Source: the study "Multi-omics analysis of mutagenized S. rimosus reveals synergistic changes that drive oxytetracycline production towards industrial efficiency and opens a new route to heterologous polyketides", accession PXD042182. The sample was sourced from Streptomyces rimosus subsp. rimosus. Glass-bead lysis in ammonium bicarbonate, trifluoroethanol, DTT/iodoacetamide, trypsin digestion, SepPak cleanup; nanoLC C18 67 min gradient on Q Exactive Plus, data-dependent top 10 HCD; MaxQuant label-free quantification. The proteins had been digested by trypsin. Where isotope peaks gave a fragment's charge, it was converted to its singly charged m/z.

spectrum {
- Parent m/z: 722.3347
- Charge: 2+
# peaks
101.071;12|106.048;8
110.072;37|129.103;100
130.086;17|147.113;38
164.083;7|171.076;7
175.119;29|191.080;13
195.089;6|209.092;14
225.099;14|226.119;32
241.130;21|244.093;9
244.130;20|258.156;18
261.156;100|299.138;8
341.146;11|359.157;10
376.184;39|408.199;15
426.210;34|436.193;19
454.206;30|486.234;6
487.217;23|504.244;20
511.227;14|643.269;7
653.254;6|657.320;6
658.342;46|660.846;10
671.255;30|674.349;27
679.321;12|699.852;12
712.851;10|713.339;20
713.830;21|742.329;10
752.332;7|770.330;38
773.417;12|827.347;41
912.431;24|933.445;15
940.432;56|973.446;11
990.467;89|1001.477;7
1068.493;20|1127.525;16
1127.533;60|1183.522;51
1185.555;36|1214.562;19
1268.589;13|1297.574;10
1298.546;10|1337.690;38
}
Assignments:
a2: 101.071
H immonium: 110.072
y1-H2O: 129.103
y1-NH3: 130.086
y1: 147.113
internal HG: 195.089
internal SH: 225.099
internal QD: 244.093
y2-NH3: 244.130
y2: 261.156
b4-H2O: 299.138
y3-NH3: 359.157
y3: 376.184
a5: 426.210
b5-H2O: 436.193
b5: 454.206
y4-H2O: 486.234
y4-NH3: 487.217
y4: 504.244
b6: 511.227
b7-H2O: 653.254
y6-NH3: 657.320
b7: 671.255
y6: 674.349
precursor-H2O^2+: 713.339
precursor-NH3^2+: 713.830
a8: 742.329
b8: 770.330
y7: 773.417
b9: 827.347
y8: 933.445
b10: 940.432
y9-NH3: 973.446
y9: 990.467
b11: 1068.493
y10: 1127.525
b12: 1183.522
y11: 1214.562
b13: 1297.574
Interpretation: AGTSHGC[Carbamidomethyl]VGLQDNK, 0.99
Calculated mass: 1442.6572 Da; Error: -1.6 ppm; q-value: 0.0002; Protein: L,D-transpeptidase LppS (lppS6, A0ABY3Z6Q7); Protein's organism: Streptomyces rimosus